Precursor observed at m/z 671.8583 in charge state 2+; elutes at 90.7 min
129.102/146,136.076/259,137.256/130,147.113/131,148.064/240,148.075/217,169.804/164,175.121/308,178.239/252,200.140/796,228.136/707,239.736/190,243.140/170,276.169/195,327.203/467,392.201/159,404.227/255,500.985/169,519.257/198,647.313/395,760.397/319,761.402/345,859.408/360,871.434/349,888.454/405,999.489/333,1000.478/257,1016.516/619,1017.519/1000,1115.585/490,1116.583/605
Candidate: NLVQQLQDTQR
Estimated confidence: 99%
Molecular formula: C55H95N19O20
Error: +1.5 ppm
Share of listed intensity explained: 59%
Backbone bonds with an ion: 8 of 10
Residues whose order the peaks leave open: N1-L2, T9-Q10
Fragment ions: 175.12 y1, 200.14 a2, 228.14 b2, 327.20 b3, 404.23 y3, 519.26 y4, 647.31 y5, 760.40 y6, 871.43 y7-NH3, 888.45 y7, 999.49 y8-NH3, 1016.52 y8, 1115.59 y9, 1116.58 y9 M+1

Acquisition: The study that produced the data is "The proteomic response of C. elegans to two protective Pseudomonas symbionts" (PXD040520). Sample origin: Caenorhabditis elegans. The sample: material: whole body; genotype: wild type; treatment: Pseudomonas lurida MYb11; time: 12 h post L4 (young adult); medium: peptone-free medium plates. The sample was digested using trypsin. Note that the data were acquired on Orbitrap Fusion Lumos with HCD fragmentation.